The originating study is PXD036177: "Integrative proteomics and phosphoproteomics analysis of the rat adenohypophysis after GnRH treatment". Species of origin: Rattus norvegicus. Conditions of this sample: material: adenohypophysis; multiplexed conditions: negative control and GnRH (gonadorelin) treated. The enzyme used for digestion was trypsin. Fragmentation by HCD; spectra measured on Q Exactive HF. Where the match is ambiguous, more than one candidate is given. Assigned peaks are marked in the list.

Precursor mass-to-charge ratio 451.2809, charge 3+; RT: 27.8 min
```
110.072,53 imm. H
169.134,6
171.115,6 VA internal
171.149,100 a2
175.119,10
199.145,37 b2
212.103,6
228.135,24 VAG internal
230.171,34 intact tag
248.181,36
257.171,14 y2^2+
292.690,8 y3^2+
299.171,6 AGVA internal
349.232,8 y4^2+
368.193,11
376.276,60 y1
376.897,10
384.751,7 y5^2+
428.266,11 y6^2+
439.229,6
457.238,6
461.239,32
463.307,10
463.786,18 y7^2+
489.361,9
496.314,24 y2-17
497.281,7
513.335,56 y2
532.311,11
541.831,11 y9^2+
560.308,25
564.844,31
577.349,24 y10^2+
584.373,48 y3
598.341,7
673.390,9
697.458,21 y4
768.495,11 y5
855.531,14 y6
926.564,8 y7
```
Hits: {"VVAGVASALAHK[+229.1629]": 0.99}
Formula: C58[13C]4H107N16[15N]O16 | Theoretical neutral mass: 1350.8186 Da | Matched intensity: 72% | Backbone bonds with an ion: 9 of 11 | Observed mass: 1350.821 Da | Order not fixed by the main ion series: G4-V5